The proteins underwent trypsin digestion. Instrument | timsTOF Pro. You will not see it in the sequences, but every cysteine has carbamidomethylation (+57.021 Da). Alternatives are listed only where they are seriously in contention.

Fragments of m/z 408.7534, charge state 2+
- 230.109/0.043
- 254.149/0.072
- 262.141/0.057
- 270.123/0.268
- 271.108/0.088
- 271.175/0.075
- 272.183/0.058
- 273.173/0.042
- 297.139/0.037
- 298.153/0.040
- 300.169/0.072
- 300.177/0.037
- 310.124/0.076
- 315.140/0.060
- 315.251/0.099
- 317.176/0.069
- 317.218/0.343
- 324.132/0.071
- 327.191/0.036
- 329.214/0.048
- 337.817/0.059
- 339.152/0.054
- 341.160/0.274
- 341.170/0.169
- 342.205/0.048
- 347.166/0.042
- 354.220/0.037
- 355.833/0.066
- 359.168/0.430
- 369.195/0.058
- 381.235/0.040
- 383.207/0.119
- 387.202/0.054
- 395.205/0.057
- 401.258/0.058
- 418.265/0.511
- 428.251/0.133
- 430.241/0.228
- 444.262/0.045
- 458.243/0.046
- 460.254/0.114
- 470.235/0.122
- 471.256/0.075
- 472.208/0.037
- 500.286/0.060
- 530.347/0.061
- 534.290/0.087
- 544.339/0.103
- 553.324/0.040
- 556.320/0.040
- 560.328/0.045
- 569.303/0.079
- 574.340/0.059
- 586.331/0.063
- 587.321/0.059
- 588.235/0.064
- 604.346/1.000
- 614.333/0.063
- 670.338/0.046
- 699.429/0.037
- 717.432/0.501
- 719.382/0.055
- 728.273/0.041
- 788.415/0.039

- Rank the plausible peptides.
  1. VLWTAVK (almost certain)

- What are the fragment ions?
  317.218 [y3] | 418.265 [y4] | 604.346 [y5] | 717.432 [y6] | 500.286 [b4] | 586.331 [y5-H2O] | 587.321 [y5-NH3] | 458.243 [internal WTAV]

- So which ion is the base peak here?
  Peak at m/z 604.346, assigned y5: the last 5 residues (WTAVK), charge 1+.

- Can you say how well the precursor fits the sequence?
  Since the calculated m/z is 408.7525, the error works out to +2.1 ppm.

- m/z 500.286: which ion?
  That peak, m/z 500.286, is b4: the first 4 residues (VLWT), charge 1+.

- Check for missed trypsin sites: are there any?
  Count: 0.